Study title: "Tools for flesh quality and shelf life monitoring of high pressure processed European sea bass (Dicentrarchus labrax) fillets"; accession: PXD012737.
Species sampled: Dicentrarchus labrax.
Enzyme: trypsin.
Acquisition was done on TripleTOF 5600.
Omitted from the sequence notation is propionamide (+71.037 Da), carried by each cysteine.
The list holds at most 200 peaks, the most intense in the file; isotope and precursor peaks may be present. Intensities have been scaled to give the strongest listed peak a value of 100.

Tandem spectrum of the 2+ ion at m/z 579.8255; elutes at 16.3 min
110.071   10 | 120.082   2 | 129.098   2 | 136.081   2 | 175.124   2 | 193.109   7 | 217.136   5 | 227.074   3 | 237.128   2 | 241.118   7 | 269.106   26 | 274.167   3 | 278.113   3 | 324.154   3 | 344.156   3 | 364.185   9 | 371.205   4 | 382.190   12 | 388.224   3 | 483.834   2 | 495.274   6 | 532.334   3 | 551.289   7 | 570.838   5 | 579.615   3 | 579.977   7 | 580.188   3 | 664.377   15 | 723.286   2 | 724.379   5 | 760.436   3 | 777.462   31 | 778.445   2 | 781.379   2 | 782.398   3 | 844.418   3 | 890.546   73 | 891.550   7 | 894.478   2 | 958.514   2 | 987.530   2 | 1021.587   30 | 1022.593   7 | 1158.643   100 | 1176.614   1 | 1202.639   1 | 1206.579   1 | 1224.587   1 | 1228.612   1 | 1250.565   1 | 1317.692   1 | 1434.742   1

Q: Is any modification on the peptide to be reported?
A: The answer is no.

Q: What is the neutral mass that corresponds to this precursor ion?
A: Subtract 1.00728 from the m/z and multiply the result by 2: 1157.636 Da.

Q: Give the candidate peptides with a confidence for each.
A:
1) HMLILYNVR, probability 0.99

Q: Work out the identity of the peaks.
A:
m/z 110.071: imm. H
m/z 269.106: b2
m/z 278.113: int. YN
m/z 371.205: y3-NH3
m/z 382.190: b3
m/z 495.274: b4
m/z 551.289: y4
m/z 664.377: y5
m/z 760.436: y6-NH3
m/z 777.462: y6
m/z 890.546: y7
m/z 891.550: y7 isotope
m/z 1021.587: y8
m/z 1022.593: y8 isotope
m/z 1158.643: prec

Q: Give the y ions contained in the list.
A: y4, y5, y6, y7 and y8.

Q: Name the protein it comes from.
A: Titin (A0A8P4FY84), residues 4892 to 4900.

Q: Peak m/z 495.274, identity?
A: The peak at m/z 495.274 comes from b4, that is, the first 4 residues (HMLI), charge 1+.